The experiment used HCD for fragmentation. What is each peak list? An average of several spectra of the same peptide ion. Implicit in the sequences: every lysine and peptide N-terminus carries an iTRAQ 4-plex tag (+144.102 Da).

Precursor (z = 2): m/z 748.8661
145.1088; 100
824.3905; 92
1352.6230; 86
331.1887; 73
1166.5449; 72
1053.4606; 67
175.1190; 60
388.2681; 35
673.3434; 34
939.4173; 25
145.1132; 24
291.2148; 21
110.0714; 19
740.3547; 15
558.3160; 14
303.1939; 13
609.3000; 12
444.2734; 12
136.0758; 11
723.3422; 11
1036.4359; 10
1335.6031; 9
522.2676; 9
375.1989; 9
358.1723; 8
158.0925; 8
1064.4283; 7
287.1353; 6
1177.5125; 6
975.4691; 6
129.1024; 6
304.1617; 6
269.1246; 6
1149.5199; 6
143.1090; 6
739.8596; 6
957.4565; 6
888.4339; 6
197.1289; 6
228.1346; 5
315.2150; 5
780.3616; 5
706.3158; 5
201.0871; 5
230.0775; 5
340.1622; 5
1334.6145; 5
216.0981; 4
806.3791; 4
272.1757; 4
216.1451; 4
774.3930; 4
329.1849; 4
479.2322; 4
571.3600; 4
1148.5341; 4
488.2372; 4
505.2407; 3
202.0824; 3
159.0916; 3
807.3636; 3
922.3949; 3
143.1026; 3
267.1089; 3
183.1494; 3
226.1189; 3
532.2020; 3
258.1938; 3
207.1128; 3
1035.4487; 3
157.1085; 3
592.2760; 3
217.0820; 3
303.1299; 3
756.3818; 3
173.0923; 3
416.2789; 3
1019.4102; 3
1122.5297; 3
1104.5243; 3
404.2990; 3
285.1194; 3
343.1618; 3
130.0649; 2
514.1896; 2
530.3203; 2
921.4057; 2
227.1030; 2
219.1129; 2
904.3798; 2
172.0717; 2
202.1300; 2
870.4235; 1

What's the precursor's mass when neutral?
The m/z less the proton mass (1.00728), all multiplied by 2, is 1495.718 Da.

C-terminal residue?
It is arginine (R).

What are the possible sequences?
WINDTNSFAER (confidence 99%)

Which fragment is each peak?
{"y1 +R": 175.1190, "y2 +E": 304.1617, "y3 +A": 375.1989, "y4 +F": 522.2676, "y5 +S": 609.3000, "y6 +N": 723.3422, "y7 +T": 824.3905, "y8 +D": 939.4173, "y9 +N": 1053.4606, "y10 +I": 1166.5449, "b1 +W": 331.1887, "b2 +I": 444.2734, "b3 +N": 558.3160, "b4 +D": 673.3434, "b5 +T": 774.3930, "b6 +N": 888.4339, "b7 +S": 975.4691, "b8 +F": 1122.5297, "y1-H2O": 157.1085, "y1-NH3": 158.0925, "y2-NH3": 287.1353, "y3-NH3": 358.1723, "y4-NH3": 505.2407, "y5-NH3": 592.2760, "y6-NH3": 706.3158, "y7-H2O": 806.3791, "y7-NH3": 807.3636, "y8-H2O": 921.4057, "y8-NH3": 922.3949, "y9-H2O": 1035.4487, "y9-NH3": 1036.4359, "y10-H2O": 1148.5341, "y10-NH3": 1149.5199, "b5-H2O": 756.3818, "b6-H2O": 870.4235, "b7-H2O": 957.4565, "b8-H2O": 1104.5243, "a1": 303.1939, "a2": 416.2789, "a3": 530.3203, "parent-H2O²⁺": 739.8596, "parent-NH3²⁺": 740.3547, "int. AE-CO": 173.0923, "int. AE": 201.0871, "int. NS": 202.0824, "int. TN": 216.0981, "int. DT": 217.0820, "int. FA": 219.1129, "int. IN": 228.1346, "int. ND": 230.0775, "int. TNS-H2O": 285.1194, "int. TNS": 303.1299, "int. IND": 343.1618, "Imm-W": 159.0916, "intact tag": 145.1088}

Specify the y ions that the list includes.
y1, y2, y3, y4, y5, y6, y7, y8, y9 and y10.

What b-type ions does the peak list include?
b1, b2, b3, b4, b5, b6, b7 and b8.

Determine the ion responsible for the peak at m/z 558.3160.
The peak at m/z 558.3160 is b3: the first 3 residues (WIN), charge 1+.